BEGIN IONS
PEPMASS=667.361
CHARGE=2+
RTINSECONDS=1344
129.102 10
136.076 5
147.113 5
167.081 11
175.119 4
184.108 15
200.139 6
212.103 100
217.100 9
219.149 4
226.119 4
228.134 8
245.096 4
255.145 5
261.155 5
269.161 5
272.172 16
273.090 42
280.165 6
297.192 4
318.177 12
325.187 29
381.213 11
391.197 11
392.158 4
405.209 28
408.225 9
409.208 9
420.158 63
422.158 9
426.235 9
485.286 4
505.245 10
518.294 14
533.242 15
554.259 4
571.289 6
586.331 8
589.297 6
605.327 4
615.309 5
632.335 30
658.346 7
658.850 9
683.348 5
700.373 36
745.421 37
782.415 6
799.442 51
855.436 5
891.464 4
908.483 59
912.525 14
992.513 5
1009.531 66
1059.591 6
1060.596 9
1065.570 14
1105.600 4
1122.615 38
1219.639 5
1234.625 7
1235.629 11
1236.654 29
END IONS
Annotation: 147.11 [y1], 261.16 [y2], 318.18 [y3], 405.21 [y4], 518.29 [y5], 632.34 [y6], 745.42 [y7], 908.48 [y8], 1009.53 [y9], 1122.62 [y10], 1236.65 [y11], 212.10 [b2], 325.19 [b3], 426.24 [b4], 589.30 [b5], 129.10 [y1-H2O], 615.31 [y6-NH3], 891.46 [y8-NH3], 992.51 [y9-NH3], 1219.64 [y11-NH3], 408.23 [b4-H2O], 409.21 [b4-NH3], 571.29 [b5-H2O], 184.11 [a2], 297.19 [a3], 658.85 [precursor-NH3++], 200.14 [internal NL-CO], 228.13 [internal NL], 391.20 [internal YLN], 136.08 [Imm-Y]
Sequences that fit: {"PNLTYLNLSGNK": "confident"}
Monoisotopic mass: 1332.7038 Da
Matched intensity: 58%
Protein match: Acidic leucine-rich nuclear phosphoprotein 32 family member E (ANP32E, Q9BTT0)
Location: 88-99
Measured neutral mass: 1332.707 Da
Order taken from the database: none

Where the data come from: Biological source: Homo sapiens. The sample: run type: fraction series; strain: HEK293; material: cells; fraction: 20. Fragmentation was done with HCD.